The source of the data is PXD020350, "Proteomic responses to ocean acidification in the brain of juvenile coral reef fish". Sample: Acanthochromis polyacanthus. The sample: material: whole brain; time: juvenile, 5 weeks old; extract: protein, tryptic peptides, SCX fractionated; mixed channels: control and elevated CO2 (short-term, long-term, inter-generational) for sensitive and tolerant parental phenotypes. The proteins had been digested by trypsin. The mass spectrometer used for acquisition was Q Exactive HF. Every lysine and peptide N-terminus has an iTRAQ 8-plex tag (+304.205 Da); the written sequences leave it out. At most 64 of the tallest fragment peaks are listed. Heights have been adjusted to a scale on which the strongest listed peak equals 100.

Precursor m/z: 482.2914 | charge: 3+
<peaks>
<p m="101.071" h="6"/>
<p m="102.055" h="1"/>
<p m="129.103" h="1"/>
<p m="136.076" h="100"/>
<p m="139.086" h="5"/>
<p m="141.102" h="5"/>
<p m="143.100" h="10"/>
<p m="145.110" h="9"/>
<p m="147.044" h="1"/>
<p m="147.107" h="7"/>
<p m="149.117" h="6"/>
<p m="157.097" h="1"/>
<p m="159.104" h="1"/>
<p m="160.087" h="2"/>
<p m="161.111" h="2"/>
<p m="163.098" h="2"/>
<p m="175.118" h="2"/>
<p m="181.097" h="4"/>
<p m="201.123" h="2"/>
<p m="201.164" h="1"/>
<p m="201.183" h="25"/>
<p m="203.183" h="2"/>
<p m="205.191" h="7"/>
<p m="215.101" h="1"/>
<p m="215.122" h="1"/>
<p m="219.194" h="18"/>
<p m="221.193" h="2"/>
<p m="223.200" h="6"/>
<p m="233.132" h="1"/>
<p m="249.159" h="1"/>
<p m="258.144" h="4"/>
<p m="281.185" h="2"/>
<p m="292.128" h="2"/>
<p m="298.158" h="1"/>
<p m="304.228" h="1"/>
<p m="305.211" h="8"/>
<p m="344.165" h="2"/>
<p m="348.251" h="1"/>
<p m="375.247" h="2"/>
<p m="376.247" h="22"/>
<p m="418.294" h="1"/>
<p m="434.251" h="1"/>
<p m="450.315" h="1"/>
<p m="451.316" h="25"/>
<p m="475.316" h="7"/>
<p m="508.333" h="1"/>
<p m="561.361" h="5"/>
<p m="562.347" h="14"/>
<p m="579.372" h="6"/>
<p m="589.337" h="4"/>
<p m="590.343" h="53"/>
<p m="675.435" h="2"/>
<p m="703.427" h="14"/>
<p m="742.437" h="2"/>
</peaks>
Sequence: AVDLYQK 0.99
Calculated monoisotopic mass: 1443.8547 Da | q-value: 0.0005 | Organism: Acanthochromis polyacanthus | Measured neutral mass: 1443.852 Da | Order not fixed by the main ion series: none
Fragment assignments:
<peaks>
<p m="101.071" h="6"/> [Q immonium]
<p m="102.055" h="1"/> [?]
<p m="129.103" h="1"/> [?]
<p m="136.076" h="100"/> [Y immonium]
<p m="139.086" h="5"/> [?]
<p m="141.102" h="5"/> [?]
<p m="143.100" h="10"/> [?]
<p m="145.110" h="9"/> [?]
<p m="147.044" h="1"/> [?]
<p m="147.107" h="7"/> [?]
<p m="149.117" h="6"/> [?]
<p m="157.097" h="1"/> [?]
<p m="159.104" h="1"/> [?]
<p m="160.087" h="2"/> [?]
<p m="161.111" h="2"/> [?]
<p m="163.098" h="2"/> [?]
<p m="175.118" h="2"/> [?]
<p m="181.097" h="4"/> [?]
<p m="201.123" h="2"/> [?]
<p m="201.164" h="1"/> [?]
<p m="201.183" h="25"/> [?]
<p m="203.183" h="2"/> [?]
<p m="205.191" h="7"/> [?]
<p m="215.101" h="1"/> [internal VD]
<p m="215.122" h="1"/> [?]
<p m="219.194" h="18"/> [?]
<p m="221.193" h="2"/> [?]
<p m="223.200" h="6"/> [?]
<p m="233.132" h="1"/> [?]
<p m="249.159" h="1"/> [?]
<p m="258.144" h="4"/> [?]
<p m="281.185" h="2"/> [?]
<p m="292.128" h="2"/> [internal YQ]
<p m="298.158" h="1"/> [?]
<p m="304.228" h="1"/> [?]
<p m="305.211" h="8"/> [tag ion]
<p m="344.165" h="2"/> [?]
<p m="348.251" h="1"/> [a1+]
<p m="375.247" h="2"/> [?]
<p m="376.247" h="22"/> [b1+]
<p m="418.294" h="1"/> [?]
<p m="434.251" h="1"/> [?]
<p m="450.315" h="1"/> [?]
<p m="451.316" h="25"/> [y1+]
<p m="475.316" h="7"/> [b2+]
<p m="508.333" h="1"/> [?]
<p m="561.361" h="5"/> [y2-H2O+]
<p m="562.347" h="14"/> [a3+]
<p m="579.372" h="6"/> [y2+]
<p m="589.337" h="4"/> [?]
<p m="590.343" h="53"/> [b3+]
<p m="675.435" h="2"/> [a4+]
<p m="703.427" h="14"/> [b4+]
<p m="742.437" h="2"/> [y3+]
</peaks>